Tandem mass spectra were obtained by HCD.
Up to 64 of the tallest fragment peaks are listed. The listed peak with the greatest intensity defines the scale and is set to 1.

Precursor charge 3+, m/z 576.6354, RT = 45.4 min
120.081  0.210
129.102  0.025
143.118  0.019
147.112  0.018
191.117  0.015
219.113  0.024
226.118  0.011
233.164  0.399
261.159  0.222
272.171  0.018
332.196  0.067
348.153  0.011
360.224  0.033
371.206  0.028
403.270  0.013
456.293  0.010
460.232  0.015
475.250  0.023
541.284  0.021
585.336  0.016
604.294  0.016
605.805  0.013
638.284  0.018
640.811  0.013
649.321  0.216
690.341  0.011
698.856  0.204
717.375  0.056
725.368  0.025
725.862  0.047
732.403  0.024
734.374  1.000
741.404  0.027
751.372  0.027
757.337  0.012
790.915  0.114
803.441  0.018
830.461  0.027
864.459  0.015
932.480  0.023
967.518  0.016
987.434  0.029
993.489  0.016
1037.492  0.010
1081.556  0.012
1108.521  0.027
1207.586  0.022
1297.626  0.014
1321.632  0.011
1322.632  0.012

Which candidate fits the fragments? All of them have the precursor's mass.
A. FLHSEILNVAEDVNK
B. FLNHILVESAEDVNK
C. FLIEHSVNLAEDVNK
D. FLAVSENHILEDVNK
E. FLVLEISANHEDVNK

FLAVSENHILEDVNK, listed as D.

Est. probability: 0.99
Fragment ions:
120.081,immonium F
129.102,y1-H2O
147.112,y1
233.164,a2
261.159,b2
332.196,b3
360.224,y3
475.250,y4
541.284,y9++
604.294,y5
605.805,y10++
640.811,y11-NH3++
649.321,y11++
690.341,y12-NH3++
698.856,y12++
717.375,y6
725.368,b13-H2O++
725.862,b13-NH3++
734.374,b13++
790.915,y14++
830.461,y7
967.518,y8
1081.556,y9
1297.626,y11